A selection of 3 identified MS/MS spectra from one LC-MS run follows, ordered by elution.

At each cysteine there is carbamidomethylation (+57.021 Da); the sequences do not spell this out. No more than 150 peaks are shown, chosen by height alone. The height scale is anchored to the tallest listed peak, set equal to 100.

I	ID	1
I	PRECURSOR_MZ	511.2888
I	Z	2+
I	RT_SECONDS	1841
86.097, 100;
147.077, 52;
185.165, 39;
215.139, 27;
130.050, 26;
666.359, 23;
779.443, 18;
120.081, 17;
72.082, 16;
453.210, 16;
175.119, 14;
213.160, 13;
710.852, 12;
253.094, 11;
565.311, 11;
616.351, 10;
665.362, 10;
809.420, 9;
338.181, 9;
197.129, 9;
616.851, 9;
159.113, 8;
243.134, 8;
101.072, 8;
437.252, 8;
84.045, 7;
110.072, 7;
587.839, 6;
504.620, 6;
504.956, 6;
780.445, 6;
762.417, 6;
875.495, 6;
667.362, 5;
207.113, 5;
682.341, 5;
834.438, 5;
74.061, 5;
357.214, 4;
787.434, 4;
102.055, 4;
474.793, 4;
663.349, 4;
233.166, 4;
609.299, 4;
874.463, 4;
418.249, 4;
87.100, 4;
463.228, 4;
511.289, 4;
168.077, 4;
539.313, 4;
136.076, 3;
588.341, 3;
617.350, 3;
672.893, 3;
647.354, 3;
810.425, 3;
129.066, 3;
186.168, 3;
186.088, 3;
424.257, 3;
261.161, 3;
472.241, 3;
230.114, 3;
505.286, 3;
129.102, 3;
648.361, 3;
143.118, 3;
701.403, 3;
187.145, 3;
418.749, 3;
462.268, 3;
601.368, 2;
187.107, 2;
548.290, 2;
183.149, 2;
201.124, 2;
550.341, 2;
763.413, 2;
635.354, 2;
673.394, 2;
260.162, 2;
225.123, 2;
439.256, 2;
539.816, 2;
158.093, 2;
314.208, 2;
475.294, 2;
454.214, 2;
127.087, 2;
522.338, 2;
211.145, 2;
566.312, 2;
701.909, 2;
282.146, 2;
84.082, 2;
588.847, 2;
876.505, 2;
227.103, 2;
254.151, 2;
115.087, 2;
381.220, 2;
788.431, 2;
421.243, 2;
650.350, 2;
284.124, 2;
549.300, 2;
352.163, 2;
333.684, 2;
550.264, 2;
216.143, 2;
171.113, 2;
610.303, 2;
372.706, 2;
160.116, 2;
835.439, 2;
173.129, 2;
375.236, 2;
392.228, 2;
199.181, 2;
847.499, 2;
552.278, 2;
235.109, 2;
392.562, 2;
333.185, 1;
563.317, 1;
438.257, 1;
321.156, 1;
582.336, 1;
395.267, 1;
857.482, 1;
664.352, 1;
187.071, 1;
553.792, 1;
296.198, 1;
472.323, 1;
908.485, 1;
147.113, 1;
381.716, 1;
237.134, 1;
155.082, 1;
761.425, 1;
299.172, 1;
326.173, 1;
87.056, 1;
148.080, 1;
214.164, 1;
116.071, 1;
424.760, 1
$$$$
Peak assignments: y1+ +Q at 147.077, y2+ +I at 260.162, y3+ +P at 357.214, y4+ +D at 472.241, y5+ +H at 609.299, y7+ +TV at 809.420, y8+ +V at 908.485, b2+ +LV at 213.160, b3+ +T at 314.208, b5+ +VH at 550.341, b6+ +D at 665.362, b6++ at 333.185, b7+ +P at 762.417, b7++ at 381.716, b8+ +I at 875.495, y1-H2O+ at 129.066, y1-NH3+ at 130.050, y2-NH3+ at 243.134, b3-H2O+ at 296.198, b4-H2O+ at 395.267, b6-H2O+ at 647.354, b7-H2O++ at 372.706, b8-H2O+ at 857.482, a2+ at 185.165, a5+ at 522.338, a8+ at 847.499, prec++ at 511.289, int(VT-CO) at 173.129, int(PI-CO) at 183.149, int(VT) at 201.124, int(PI) at 211.145, int(VH) at 237.134, int(HD) at 253.094, int(DPI) at 326.173, int(VHD) at 352.163, int(TVHD) at 453.210, int(HDPI) at 463.228, immonium V at 72.082, immonium T at 74.061, immonium Q-NH3 at 84.045, immonium L/I at 86.097, immonium Q at 101.072, immonium H at 110.072, immonium L/I M+1 at 87.100, y1+ M+1 at 148.080, a2+ M+1 at 186.168, b2+ M+1 at 214.164, int(TVHD) M+1 at 454.214, y5+ M+1 at 610.303, b6-H2O+ M+1 at 648.361, b7+ M+1 at 763.413, y7+ M+1 at 810.425, b8+ M+1 at 876.505
Sequences that fit: {"LVTVHDPIQ": "99%"}
Mass error: +2.6 ppm
Further peaks fit a co-eluting peptide: EILTQVYR, charge 2, m/z 511.29; its peaks: y1+ at 175.119, y2+ at 338.181, y3+ at 437.252, y4+ at 565.311, y5+ at 666.359, y6+ at 779.443

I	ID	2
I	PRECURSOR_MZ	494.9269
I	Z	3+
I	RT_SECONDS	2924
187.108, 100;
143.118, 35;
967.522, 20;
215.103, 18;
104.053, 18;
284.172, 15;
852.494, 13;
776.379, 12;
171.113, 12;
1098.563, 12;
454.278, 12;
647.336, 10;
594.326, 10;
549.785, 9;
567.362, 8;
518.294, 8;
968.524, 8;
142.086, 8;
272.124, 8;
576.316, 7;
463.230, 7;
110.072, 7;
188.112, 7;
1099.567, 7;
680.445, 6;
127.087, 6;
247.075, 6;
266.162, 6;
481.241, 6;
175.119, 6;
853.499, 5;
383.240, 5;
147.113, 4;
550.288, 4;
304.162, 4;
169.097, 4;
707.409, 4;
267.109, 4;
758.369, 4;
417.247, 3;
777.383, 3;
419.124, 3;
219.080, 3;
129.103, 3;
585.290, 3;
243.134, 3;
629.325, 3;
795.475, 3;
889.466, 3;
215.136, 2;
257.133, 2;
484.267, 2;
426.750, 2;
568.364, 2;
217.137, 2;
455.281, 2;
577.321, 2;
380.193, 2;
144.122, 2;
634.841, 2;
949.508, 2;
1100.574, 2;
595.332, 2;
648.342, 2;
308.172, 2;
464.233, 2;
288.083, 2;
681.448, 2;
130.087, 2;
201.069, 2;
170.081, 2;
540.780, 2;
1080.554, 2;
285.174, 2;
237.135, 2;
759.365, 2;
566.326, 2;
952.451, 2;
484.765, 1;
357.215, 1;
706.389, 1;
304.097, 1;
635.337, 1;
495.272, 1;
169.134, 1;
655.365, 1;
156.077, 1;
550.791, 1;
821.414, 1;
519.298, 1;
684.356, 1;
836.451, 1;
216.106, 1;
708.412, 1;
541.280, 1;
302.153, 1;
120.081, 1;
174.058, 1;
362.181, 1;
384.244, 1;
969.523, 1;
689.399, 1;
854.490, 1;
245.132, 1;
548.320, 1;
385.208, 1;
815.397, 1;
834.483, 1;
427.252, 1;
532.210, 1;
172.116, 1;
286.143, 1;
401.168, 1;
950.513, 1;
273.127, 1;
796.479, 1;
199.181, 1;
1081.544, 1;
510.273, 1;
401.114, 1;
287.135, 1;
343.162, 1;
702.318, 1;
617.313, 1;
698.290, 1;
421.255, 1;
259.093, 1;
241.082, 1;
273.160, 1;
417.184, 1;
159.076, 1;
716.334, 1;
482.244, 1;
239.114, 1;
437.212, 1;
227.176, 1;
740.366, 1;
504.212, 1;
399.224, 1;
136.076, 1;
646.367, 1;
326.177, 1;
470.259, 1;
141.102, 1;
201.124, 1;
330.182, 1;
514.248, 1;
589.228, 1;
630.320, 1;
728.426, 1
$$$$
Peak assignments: y1+ +K at 147.113, y2+ +H at 284.172, y3+ +V at 383.240, y4+ +A at 454.278, y5+ +L at 567.362, y6+ +L at 680.445, y7+ +D at 795.475, y8+ +G at 852.494, y8++ at 426.750, y9+ +D at 967.522, y9++ at 484.267, y10+ +M at 1098.563, y10++ at 549.785, y12++ +GI at 634.841, b2+ +DV at 215.103, b3+ +G at 272.124, b4+ +I at 385.208, y1-H2O+ at 129.103, y1-NH3+ at 130.087, y2-H2O+ at 266.162, y8-H2O+ at 834.483, y9-H2O+ at 949.508, y10-H2O+ at 1080.554, y10-H2O++ at 540.780, a2+ at 187.108, a4+ at 357.215, int(GI-CO) at 143.118, int(GI) at 171.113, int(LL-CO) at 199.181, int(IM-CO) at 217.137, int(MD-CO) at 219.080, int(LL) at 227.176, int(VH) at 237.135, int(IM) at 245.132, int(MD) at 247.075, int(GDL) at 286.143, int(DGD) at 288.083, int(GIM) at 302.153, int(MDG) at 304.097, int(AVH) at 308.172, int(GDLL) at 399.224, int(DGDL) at 401.168, int(GIMD) at 417.184, int(MDGD) at 419.124, int(LAVH) at 421.255, immonium M at 104.053, immonium H at 110.072, int(GI-CO) M+1 at 144.122, int(GI) M+1 at 172.116, a2+ M+1 at 188.112, b2+ M+1 at 216.106, b3+ M+1 at 273.127, y2+ M+1 at 285.174, y3+ M+1 at 384.244, y8++ M+1 at 427.252, y4+ M+1 at 455.281, y9++ M+1 at 484.765, y10-H2O++ M+1 at 541.280, y10++ M+1 at 550.288, y10++ M+2 at 550.791, y5+ M+1 at 568.364, y12++ M+1 at 635.337, y6+ M+1 at 681.448, y7+ M+1 at 796.479, y8+ M+1 at 853.499, y8+ M+2 at 854.490, y9-H2O+ M+1 at 950.513, y9+ M+1 at 968.524, y9+ M+2 at 969.523, y10-H2O+ M+1 at 1081.544, y10+ M+1 at 1099.567, y10+ M+2 at 1100.574
Sequences that fit: {"DVGIMDGDLLAVHK": "99%"}
Mass error: +2.7 ppm

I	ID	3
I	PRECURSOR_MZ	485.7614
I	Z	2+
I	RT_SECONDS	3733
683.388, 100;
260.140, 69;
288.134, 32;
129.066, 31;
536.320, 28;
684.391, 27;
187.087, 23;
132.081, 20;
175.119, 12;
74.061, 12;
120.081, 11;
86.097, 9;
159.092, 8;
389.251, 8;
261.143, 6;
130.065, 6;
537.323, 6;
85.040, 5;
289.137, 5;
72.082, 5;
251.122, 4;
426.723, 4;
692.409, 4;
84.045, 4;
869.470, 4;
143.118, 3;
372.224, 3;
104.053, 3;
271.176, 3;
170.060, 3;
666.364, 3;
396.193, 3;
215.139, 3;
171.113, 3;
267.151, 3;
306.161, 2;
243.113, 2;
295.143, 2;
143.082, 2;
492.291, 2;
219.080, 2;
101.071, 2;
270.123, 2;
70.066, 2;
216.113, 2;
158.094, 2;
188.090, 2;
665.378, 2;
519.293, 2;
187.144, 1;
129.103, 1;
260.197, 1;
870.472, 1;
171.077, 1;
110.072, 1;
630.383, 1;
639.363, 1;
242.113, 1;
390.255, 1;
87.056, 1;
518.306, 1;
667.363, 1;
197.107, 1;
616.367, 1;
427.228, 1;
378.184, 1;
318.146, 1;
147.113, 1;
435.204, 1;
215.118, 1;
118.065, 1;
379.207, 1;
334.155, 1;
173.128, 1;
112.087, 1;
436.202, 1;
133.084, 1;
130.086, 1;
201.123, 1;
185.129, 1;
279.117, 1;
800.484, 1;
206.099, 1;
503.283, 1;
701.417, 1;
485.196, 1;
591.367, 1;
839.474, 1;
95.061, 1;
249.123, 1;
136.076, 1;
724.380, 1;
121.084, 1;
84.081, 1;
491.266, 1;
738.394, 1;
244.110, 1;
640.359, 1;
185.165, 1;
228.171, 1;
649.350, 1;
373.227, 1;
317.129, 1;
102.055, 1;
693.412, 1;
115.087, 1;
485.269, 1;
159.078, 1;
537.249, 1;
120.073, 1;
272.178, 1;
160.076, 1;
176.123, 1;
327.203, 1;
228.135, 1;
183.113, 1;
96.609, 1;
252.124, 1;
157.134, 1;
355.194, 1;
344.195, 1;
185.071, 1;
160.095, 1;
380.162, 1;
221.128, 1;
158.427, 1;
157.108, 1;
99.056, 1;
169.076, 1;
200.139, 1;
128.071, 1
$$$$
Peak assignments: y1+ +R at 175.119, y3+ +TL at 389.251, y4+ +F at 536.320, y5+ +F at 683.388, y6+ +W at 869.470, b2+ +TW at 288.134, b3+ +F at 435.204, y1-H2O+ at 157.108, y1-NH3+ at 158.094, y2-NH3+ at 271.176, y3-NH3+ at 372.224, y4-H2O+ at 518.306, y4-NH3+ at 519.293, y5-H2O+ at 665.378, y5-NH3+ at 666.364, y6-NH3++ at 426.723, b2-H2O+ at 270.123, a1+ at 74.061, a2+ at 260.140, int(TL-CO) at 187.144, int(TL) at 215.139, int(FT-CO) at 221.128, int(FT) at 249.123, int(FF-CO) at 267.151, int(FF) at 295.143, int(WF-CO) at 306.161, int(WF) at 334.155, int(FFT-H2O) at 378.184, int(FFT) at 396.193, immonium L/I at 86.097, immonium R-NH3 at 112.087, immonium F at 120.081, immonium W at 159.092, immonium F M+1 at 121.084, immonium W M+1 at 160.095, y1+ M+1 at 176.123, a2+ M+1 at 261.143, y2-NH3+ M+1 at 272.178, b2+ M+1 at 289.137, y3-NH3+ M+1 at 373.227, y3+ M+1 at 390.255, y6-NH3++ M+1 at 427.228, y4+ M+1 at 537.323, y5-NH3+ M+1 at 667.363, y5+ M+1 at 684.391, y6+ M+1 at 870.472
Sequences that fit: {"TWFFTLR": "99%"}
Mass error: +1.0 ppm

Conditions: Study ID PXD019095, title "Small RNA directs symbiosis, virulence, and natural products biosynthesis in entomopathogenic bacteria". Sampled organism(s): Photorhabdus laumondii. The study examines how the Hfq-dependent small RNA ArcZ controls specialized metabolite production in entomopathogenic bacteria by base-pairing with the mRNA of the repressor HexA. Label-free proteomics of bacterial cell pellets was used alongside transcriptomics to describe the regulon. Digestion: trypsin. Instrument for these spectra: Q Exactive.